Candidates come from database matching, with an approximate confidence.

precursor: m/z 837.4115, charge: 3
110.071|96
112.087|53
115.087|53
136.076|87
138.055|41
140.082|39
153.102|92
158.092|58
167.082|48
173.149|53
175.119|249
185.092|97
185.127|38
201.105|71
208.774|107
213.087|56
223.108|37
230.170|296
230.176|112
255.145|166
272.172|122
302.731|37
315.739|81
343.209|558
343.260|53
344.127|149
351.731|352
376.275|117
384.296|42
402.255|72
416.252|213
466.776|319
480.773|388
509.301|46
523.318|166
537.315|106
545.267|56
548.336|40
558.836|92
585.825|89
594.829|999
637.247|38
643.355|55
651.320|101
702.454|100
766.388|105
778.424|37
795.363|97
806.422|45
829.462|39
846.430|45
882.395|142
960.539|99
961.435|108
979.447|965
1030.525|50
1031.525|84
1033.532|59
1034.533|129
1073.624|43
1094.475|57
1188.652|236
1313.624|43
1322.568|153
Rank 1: (+229.16)-K(+229.16)DEELDPMDPSSYSDAPR (0.99)
Modifications: a TMT 6/10/11-plex tag on the N-terminus and a TMT 6/10/11-plex tag on K1
Monoisotopic mass: 2509.2048 Da
Share of listed intensity explained: 72%
Bond coverage: 14 of 17
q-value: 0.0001
Protein's organism: Homo sapiens
Peak labels: y1 (175.119) | y2 (272.172) | y3 (343.209) | y5 (545.267) | y7 (795.363) | y8 (882.395) | y9 (979.447) | y10 (1094.475) | y12 (1322.568) | b2 (702.454) | b2²⁺ (351.731) | b3²⁺ (416.252) | b4 (960.539) | b4²⁺ (480.773) | b5 (1073.624) | b5²⁺ (537.315) | b6 (1188.652) | b6²⁺ (594.829) | b7²⁺ (643.355) | b9²⁺ (766.388) | y1-NH3 (158.092) | y2-NH3 (255.145) | y9-H2O (961.435) | b6-H2O²⁺ (585.825) | internal PS-H2O (167.082) | internal PS (185.092) | internal DP (213.087) | internal DPM (344.127) | internal PSSYSD (637.247) | imm R-NH3 (112.087) | imm Y (136.076) | intact tag (230.170)

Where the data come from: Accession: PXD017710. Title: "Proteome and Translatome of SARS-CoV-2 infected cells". The specimen is from Homo sapiens. Proteolysis was carried out with trypsin. Fragment spectra were generated by HCD and measured on Q Exactive HF.